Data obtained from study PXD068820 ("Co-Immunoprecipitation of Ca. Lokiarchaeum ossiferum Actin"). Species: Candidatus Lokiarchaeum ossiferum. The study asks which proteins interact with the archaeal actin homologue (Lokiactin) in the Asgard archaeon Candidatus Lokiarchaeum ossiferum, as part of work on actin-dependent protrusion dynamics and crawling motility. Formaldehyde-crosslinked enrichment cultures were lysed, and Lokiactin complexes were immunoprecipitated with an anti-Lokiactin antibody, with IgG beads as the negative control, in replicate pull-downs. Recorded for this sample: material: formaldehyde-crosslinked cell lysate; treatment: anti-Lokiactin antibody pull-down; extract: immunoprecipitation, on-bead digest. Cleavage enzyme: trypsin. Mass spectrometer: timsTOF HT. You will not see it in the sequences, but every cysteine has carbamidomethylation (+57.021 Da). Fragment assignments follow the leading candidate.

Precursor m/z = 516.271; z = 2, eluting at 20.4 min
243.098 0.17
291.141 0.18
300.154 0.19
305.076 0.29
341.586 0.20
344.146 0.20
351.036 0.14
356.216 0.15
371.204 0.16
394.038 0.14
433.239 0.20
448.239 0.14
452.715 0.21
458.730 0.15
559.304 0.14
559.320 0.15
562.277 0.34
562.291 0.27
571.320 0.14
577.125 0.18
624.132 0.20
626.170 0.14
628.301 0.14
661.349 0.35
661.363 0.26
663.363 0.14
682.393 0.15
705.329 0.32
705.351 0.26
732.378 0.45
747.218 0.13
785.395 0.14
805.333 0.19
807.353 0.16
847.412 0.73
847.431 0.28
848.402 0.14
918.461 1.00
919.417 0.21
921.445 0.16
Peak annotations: b3 (300.154), y4 (433.239), y5 (562.277), y6 (661.349), y8 (847.412)
Matches:
1. LADAVEQASK - 0.99
Mods: none
Molecular formula: C43H74N12O17
Theoretical neutral mass: 1030.5295 Da
Cleavages seen: 5 of 9
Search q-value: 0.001
Protein's organism: Candidatus Lokiarchaeum
Neutral mass: 1030.527 Da
Order taken from the database: L1-A2, Q7-K10